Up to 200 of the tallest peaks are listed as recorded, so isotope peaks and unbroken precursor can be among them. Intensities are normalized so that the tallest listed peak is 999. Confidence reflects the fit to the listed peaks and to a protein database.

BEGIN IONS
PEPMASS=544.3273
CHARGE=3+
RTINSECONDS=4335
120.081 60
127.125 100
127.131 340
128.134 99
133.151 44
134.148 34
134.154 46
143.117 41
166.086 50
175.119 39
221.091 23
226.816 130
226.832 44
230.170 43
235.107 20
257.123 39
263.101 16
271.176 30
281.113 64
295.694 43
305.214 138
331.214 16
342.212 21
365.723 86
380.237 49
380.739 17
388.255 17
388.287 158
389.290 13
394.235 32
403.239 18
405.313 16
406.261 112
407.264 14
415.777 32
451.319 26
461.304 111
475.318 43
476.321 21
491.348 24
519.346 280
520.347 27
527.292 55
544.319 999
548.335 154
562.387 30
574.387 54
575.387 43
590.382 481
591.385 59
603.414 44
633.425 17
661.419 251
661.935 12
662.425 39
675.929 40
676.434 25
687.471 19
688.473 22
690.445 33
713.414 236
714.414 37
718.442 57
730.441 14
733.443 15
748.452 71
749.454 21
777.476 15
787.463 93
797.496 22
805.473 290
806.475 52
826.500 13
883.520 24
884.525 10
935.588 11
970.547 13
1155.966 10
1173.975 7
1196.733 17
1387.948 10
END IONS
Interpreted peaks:
  166.086 y1 +F
  281.113 y2 +D
  713.414 y3 +K(+304.21)
  826.500 y4 +I
  883.520 y5 +G
  970.547 y6 +S
  406.261 b1 +(+304.21)-T
  519.346 b2 +L
  590.382 b3 +A
  661.419 b4 +A
  748.452 b5 +S
  805.473 b6 +G
  675.929 b8++ +IK(+304.21)
  733.443 b9++ +D
  263.101 y2-H2O
  730.441 b5-H2O
  787.463 b6-H2O
  491.348 a2
  562.387 a3
  633.425 a4
  777.476 a6
  548.335 int. K(+304.21)D
  603.414 int. GIK(+304.21)
  690.445 int. SGIK(+304.21)
  718.442 int. GIK(+304.21)D
  120.081 imm(F)
  305.214 intact tag
  127.125 tag reporter
  127.131 tag reporter
  128.134 tag reporter
  133.151 tag reporter
  134.148 tag reporter
  134.154 tag reporter
  407.264 b1 isotope
  520.347 b2 isotope
  591.385 b3 isotope
  662.425 b4 isotope
  676.434 b8++ isotope
  714.414 y3 isotope
  749.454 b5 isotope
  806.475 b6 isotope
  884.525 y5 isotope
Candidate peptides:
- (+304.21)-TLAASGIK(+304.21)DF (confidence 0.99)
Modified residues: a TMTpro tag on the N-terminus and a TMTpro tag on K8
Formula: C62[13C]14H125N13[15N]4O21
Calculated mass: 1629.9587 Da
Error: +0.8 ppm
Neutral mass: 1629.960 Da
Stretches of unproven order: none

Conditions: Peptides were produced with trypsin as the protease. Data were collected on Orbitrap Fusion Lumos.